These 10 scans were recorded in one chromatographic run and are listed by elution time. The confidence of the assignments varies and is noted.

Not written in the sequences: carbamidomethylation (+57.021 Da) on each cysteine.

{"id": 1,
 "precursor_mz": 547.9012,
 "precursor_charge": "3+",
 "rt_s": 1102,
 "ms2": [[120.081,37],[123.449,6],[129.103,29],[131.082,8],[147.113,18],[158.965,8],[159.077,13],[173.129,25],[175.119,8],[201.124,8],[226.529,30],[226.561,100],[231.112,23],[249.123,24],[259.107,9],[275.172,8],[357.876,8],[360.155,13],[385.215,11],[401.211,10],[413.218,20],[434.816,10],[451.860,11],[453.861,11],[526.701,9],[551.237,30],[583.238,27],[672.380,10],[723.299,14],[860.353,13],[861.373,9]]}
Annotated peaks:
y1: 147.113
y2: 275.172
y6: 723.299
y7: 860.353
y10++: 583.238
y1-H2O: 129.103
y10-CH4SO++: 551.237
b2-H2O: 259.107
b3-H2O: 360.155
a2: 249.123
Imm-F: 120.081
Best candidate: EFTVSAM[+15.9949]HGDM[+15.9949]EQK
Confidence in the match: 90%

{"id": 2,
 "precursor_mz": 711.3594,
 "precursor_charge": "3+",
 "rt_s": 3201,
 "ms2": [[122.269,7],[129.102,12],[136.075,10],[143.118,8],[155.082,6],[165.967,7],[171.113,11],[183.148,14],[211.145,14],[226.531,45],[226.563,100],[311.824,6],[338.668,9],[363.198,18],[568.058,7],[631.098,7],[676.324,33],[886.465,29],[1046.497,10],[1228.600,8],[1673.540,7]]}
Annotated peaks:
y3: 363.198
y6: 676.324
y6++: 338.668
y8: 886.465
b10: 1046.497
b12-H2O: 1228.600
Best candidate: AGM[+15.9949]SIGRIEDVTPIPTDSTR
Confidence in the match: 60%

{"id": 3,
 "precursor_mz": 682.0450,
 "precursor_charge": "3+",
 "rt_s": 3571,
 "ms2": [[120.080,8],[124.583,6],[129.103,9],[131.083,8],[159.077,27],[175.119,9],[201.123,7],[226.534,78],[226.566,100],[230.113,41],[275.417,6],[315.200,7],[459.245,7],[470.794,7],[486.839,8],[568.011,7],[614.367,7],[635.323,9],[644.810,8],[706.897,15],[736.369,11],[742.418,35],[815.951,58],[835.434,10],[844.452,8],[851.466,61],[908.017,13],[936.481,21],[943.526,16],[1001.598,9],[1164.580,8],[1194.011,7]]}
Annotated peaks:
y1: 175.119
y8++: 470.794
y12++: 706.897
y13++: 742.418
y14++: 815.951
y15++: 851.466
y16++: 908.017
y17++: 943.526
b2: 159.077
b3: 230.113
a2: 131.083
Imm-F: 120.080
Best candidate: SAALAFAEITEKEVRPVGR
Confidence in the match: 90%

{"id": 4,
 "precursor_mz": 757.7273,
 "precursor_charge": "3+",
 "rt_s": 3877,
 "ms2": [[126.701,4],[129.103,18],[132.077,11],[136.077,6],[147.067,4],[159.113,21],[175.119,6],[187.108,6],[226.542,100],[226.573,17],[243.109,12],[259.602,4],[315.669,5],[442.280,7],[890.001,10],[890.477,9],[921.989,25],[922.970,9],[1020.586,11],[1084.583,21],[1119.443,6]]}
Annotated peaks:
y1: 175.119
y4: 442.280
y10: 1084.583
y17++: 921.989
b2: 187.108
y10-CH4SO: 1020.586
a2: 159.113
Best candidate: SVNQPMMTGIKPIDAM[+15.9949]VPIGR
Confidence in the match: 90%

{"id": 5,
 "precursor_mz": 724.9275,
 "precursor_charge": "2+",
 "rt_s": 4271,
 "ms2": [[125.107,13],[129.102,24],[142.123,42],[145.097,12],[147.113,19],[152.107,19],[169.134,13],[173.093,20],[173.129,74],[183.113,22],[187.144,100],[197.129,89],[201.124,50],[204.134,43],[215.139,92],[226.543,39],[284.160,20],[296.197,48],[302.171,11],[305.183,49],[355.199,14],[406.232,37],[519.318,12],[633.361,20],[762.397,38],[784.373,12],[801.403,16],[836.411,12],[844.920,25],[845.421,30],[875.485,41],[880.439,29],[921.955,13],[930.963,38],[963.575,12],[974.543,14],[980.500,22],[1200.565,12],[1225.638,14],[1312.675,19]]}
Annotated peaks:
y8: 963.575
b2: 201.124
b3: 302.171
y5-NH3: 633.361
b2-H2O: 183.113
b3-H2O: 284.160
b4-H2O: 355.199
a2: 173.129
Best candidate: TVTALDVVYALKR
Confidence in the match: 90%

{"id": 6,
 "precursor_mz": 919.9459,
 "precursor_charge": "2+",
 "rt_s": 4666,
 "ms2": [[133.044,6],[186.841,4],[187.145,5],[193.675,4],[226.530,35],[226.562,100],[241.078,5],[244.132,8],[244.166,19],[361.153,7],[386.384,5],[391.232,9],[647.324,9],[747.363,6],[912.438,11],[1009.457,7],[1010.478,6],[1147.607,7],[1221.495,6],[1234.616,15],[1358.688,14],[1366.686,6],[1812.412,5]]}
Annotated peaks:
y6: 647.324
y11: 1147.607
y12: 1234.616
b3: 361.153
Imm-C(cam): 133.044
Best candidate: SLCMLSNTTAIGAAWSR
Confidence in the match: 90%

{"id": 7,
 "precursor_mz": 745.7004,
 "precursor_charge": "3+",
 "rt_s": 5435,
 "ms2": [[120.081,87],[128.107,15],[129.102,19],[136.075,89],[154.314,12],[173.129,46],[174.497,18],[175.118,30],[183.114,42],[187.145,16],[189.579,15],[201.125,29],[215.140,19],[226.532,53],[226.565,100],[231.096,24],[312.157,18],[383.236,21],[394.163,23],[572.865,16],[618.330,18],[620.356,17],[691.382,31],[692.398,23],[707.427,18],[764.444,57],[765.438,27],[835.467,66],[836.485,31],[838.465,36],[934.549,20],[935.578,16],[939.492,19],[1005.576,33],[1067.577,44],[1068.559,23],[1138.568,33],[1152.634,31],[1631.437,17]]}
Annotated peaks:
y1: 175.118
y5: 620.356
y6: 691.382
y7: 838.465
y8: 939.492
y10: 1067.577
Imm-F: 120.081
Imm-Y: 136.075
Best candidate: AGAGSATLSM[+15.9949]AYAGATFANALFR
Confidence in the match: 90%

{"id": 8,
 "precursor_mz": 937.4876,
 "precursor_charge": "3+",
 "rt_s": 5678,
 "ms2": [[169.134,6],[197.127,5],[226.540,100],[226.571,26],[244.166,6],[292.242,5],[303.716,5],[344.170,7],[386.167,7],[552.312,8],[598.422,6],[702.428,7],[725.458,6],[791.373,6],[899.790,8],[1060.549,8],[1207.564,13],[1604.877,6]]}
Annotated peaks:
y2: 244.166
b7: 702.428
b10: 1060.549
b11: 1207.564
Best candidate: HGPLALIDENM[+15.9949]PVIIVMTQDSLYPK
Confidence in the match: 55%

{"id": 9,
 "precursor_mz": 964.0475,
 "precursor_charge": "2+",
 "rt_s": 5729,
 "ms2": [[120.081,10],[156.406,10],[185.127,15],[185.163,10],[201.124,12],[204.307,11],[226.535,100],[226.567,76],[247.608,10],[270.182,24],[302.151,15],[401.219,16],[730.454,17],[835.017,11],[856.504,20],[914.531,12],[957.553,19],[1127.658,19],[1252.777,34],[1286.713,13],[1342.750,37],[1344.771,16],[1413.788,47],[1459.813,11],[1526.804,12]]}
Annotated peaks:
y7: 856.504
y8: 957.553
y10: 1127.658
y13: 1342.750
y14: 1413.788
b3: 270.182
b4: 401.219
a2: 185.163
int LGM: 302.151
Best candidate: VLGMIAGGTGITPMLQVIR
Confidence in the match: 90%

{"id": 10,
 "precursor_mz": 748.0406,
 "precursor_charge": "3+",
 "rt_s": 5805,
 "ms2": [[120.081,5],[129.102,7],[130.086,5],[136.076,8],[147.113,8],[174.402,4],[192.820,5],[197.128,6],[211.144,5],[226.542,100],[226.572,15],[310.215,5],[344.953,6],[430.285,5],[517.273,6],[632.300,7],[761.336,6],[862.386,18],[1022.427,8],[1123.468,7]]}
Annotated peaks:
y1: 147.113
y5: 517.273
y6: 632.300
y7: 761.336
y8: 862.386
y9: 1022.427
y10: 1123.468
b2: 197.128
b3: 310.215
y1-H2O: 129.102
y1-NH3: 130.086
Imm-Y: 136.076
Best candidate: VPILYYLSGLTCTEDNGAQK
Confidence in the match: 90%

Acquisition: Sample species: Fomitopsis pinicola. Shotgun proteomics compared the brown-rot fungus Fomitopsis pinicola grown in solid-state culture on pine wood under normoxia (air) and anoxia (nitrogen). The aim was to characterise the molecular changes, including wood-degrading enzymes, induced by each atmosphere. The sample was digested using trypsin. Instrument of acquisition: Orbitrap Exploris 480.